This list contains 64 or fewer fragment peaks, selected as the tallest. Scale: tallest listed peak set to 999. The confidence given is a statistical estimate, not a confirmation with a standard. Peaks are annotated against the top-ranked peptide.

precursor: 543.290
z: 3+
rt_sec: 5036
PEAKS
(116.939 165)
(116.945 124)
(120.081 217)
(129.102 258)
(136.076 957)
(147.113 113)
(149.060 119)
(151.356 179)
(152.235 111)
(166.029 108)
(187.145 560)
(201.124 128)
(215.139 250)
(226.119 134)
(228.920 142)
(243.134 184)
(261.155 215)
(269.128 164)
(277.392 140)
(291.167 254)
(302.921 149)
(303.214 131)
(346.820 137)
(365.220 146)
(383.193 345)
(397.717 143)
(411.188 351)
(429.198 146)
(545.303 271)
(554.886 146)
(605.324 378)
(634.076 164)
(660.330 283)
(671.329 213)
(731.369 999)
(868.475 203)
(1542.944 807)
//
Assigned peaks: 129.102 y1-H2O, 147.113 y1, 261.155 y2, 411.188 b4-H2O, 429.198 b4, 545.303 y5, 660.330 y6, 671.329 b6, 731.369 y7
Best candidate: EADILELIADGLNNK
Match confidence: very strong
Mods: none; Formula: C70H118N18O26; Monoisotopic mass: 1626.8465 Da; Share of listed intensity explained: 30%; Bond coverage: 7 of 14; Order taken from the database: E1-I4, L5-E6, G11-N13

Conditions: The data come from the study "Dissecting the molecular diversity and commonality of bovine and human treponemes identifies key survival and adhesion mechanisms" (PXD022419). The sample: organism: Treponema phagedenis; material: cell pellet. Proteins were proteolysed with trypsin. MS instrument: Q Exactive.